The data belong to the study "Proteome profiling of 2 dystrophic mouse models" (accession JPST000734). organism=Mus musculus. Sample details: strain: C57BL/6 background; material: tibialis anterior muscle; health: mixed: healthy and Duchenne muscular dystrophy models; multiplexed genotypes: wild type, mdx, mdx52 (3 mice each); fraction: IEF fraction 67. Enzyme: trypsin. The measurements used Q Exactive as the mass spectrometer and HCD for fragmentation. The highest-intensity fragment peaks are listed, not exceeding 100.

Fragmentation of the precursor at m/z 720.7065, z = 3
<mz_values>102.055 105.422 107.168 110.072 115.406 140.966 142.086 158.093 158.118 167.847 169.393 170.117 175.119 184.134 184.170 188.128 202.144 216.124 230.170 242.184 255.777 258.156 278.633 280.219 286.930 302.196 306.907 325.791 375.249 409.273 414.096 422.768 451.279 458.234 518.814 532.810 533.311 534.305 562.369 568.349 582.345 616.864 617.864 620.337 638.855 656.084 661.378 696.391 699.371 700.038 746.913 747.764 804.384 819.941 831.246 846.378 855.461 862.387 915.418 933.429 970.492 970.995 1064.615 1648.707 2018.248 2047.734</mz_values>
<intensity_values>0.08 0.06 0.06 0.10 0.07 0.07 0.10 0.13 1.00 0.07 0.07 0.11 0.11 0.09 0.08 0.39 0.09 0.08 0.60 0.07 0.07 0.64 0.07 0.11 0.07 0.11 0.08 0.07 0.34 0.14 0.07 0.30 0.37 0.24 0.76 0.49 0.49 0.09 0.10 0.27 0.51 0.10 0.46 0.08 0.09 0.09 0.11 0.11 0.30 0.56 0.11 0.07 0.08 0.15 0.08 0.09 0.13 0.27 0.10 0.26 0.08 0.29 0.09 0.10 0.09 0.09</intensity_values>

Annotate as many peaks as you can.
175.12 = y1 | 422.77 = b3^2 | 451.28 = b4^2 | 1064.62 = b5 | 532.81 = b5^2 | 582.35 = b6^2 | 617.86 = b7^2 | 661.38 = b8^2 | 819.94 = b11^2 | 855.46 = b12^2 | 158.09 = y1-NH3 | 258.16 = y2-CH4SO | 458.23 = y4-CH4SO | 862.39 = y8-CH4SO | 933.43 = y9-CH4SO | 746.91 = b10-NH3^2 | 699.37 = precursor-CH4SO^3 | 102.06 = imm(E) | 230.17 = tag ion | 533.31 = b5^2 M+1

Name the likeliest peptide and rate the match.
(tmt)-K(tmt)QEGYVASSTEAEM(ox)R
Certainty: 99%
Lower-ranked matches: -

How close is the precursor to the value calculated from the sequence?
The expected m/z is 720.7051, making the error +2.0 ppm.

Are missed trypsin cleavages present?
n = 1; after K1.

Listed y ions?
y1.

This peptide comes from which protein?
Titin (Ttn, A2ASS6), residues 345 to 359.